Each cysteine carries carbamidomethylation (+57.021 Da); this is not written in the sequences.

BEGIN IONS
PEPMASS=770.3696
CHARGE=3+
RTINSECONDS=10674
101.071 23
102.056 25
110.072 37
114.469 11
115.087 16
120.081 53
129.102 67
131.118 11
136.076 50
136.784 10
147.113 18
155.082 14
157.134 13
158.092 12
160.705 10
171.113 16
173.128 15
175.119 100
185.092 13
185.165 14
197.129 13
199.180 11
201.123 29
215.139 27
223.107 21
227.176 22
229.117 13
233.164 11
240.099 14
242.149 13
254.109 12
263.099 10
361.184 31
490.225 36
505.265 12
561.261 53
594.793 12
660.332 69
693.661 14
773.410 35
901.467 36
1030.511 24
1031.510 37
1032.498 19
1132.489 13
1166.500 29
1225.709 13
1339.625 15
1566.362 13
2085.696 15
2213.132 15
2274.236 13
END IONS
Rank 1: MKNESSTTTADLEQLVAEADR
Posterior probability: 0.90
Runners-up: -
Modified residues: none; Molecular formula: C93H157N27O39S; Calculated mass: 2308.0853 Da; Mass error: +0.7 ppm; Matched intensity: 38%; Neutral mass: 2308.087 Da
Matched peaks:
- y1, 175.119
- y6, 660.332
- y5, 561.261
- y8, 901.467
- y4, 490.225
- y7, 773.410
- y3, 361.184
- b11, 1166.500
- immonium E, 102.056
- y9, 1030.511
- immonium Q, 101.071
- y1-NH3, 158.092

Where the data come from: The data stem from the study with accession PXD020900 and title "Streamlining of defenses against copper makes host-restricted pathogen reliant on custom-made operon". The sample comes from Bordetella bronchiseptica. Sample details: material: cells; medium: Stainer-Scholte medium. Protease for the digest: trypsin. The data come from Q Exactive.